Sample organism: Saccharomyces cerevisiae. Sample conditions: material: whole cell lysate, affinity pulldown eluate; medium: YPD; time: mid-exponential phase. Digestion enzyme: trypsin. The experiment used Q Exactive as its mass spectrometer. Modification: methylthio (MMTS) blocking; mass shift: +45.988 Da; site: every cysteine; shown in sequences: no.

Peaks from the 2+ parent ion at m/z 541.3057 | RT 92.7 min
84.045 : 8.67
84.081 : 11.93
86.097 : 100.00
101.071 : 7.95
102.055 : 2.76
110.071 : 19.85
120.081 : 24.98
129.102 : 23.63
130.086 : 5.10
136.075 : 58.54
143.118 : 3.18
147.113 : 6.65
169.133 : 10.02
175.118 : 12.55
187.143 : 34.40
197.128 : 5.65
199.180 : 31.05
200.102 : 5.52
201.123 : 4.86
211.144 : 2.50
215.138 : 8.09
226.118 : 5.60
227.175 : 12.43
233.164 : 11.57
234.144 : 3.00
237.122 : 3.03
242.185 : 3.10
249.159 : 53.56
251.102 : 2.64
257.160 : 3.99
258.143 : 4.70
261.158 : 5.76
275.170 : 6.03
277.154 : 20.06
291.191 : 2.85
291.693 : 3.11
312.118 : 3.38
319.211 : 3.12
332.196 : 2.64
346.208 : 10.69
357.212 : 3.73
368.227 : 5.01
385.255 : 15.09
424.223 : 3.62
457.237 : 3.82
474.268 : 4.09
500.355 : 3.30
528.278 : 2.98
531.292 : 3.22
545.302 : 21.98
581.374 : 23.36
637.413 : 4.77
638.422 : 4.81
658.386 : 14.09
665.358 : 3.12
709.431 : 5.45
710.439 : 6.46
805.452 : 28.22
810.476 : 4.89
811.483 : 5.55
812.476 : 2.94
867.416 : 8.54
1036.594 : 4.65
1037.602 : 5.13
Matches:
* YLFIAQAQK, 0.99
Mods: none; Elemental formula: C52H80N12O13; Monoisotopic mass: 1080.5968 Da; Mass error: +0.1 ppm; Intensity explained: 61%; From protein: Pre-rRNA-processing protein IPI3 (IPI3, P53877); Residues: 44-52; Taxon: Saccharomyces cerevisiae; Observed mass: 1080.597 Da
Interpreted peaks: 147.113 [y(1)], 275.170 [y(2)], 346.208 [y(3)], 474.268 [y(4)], 545.302 [y(5)], 658.386 [y(6)], 805.452 [y(7)], 277.154 [b(2)], 424.223 [b(3)], 129.102 [y(1)-H2O], 130.086 [y(1)-NH3], 257.160 [y(2)-H2O], 258.143 [y(2)-NH3], 457.237 [y(4)-NH3], 528.278 [y(5)-NH3], 249.159 [a(2)], 200.102 [int AQ], 233.164 [int LF-CO], 261.158 [int LF], 332.196 [int FIA], 84.045 [Imm-Q-NH3], 84.081 [Imm-K-NH3], 86.097 [Imm-L/I], 101.071 [Imm-Q], 120.081 [Imm-F], 136.075 [Imm-Y]